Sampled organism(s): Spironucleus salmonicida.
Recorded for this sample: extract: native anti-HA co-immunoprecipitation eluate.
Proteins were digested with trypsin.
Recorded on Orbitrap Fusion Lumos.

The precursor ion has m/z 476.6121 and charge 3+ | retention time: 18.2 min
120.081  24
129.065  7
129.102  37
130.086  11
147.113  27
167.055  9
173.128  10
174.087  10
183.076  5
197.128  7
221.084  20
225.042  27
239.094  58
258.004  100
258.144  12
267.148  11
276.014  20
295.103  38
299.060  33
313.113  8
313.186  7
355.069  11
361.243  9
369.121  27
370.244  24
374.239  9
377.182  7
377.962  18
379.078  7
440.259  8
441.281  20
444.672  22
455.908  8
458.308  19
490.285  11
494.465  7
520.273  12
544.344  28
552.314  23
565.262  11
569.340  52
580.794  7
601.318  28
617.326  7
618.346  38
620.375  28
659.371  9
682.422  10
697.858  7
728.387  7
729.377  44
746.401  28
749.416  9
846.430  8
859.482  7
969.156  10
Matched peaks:
147.113	y1
361.243	y3
490.285	y4
618.346	y5
746.401	y6
859.482	y7
370.244	b3
441.281	b4
569.340	b5
682.422	b6
129.102	y1-18
130.086	y1-17
601.318	y5-17
728.387	y6-18
729.377	y6-17
552.314	b5-17
313.186	int(LQA)
Best match: KLQAQIQQETIK
Match confidence: very strong
Alternatives: none in contention
PTMs: none
Calculated monoisotopic mass: 1426.8144 Da
Precursor error: +0.1 ppm
Explained intensity: 36%
Cleavages seen: 8 of 11
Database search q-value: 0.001
Measured neutral mass: 1426.814 Da